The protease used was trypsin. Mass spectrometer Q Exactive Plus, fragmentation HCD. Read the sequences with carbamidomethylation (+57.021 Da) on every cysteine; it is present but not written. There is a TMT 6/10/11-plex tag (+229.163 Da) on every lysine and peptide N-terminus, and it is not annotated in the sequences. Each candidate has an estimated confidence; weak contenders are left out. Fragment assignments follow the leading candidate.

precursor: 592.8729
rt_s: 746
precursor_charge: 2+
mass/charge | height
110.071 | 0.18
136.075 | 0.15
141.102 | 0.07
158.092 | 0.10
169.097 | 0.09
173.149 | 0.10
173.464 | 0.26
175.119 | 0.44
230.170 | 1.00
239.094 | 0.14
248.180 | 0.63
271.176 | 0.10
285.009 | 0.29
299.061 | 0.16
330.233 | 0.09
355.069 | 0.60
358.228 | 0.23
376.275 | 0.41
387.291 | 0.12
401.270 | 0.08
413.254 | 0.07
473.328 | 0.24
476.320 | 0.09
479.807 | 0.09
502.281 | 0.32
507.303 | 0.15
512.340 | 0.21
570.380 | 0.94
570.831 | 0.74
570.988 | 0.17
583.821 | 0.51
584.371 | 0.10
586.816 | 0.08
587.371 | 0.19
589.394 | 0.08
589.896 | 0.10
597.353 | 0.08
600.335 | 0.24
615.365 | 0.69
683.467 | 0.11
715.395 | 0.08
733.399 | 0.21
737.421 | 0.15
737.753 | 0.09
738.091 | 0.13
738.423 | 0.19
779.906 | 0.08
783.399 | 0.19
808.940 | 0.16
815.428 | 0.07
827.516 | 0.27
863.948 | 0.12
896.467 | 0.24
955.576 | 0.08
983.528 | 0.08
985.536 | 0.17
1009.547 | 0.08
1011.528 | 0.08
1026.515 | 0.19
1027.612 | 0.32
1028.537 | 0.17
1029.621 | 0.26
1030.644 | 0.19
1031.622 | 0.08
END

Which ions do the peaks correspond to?
376.275 y1, 473.328 y2, 570.380 y3, 683.467 y4, 827.516 y6, 358.228 b1, 502.281 b3, 615.365 b4, 597.353 b4-H2O, 330.233 a1, 587.371 a4, 230.170 cleaved tag

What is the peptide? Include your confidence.
- QGSLPPK - near certain

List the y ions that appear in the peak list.
y1, y2, y3, y4 and y6.

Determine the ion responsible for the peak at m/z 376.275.
The signal at m/z 376.275 is annotated y1: the last residue (K), charge 1+.

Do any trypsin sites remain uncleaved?
Missed cleavages: none.

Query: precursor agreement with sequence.
By calculation the m/z is 592.8738, which means an error of -1.5 ppm.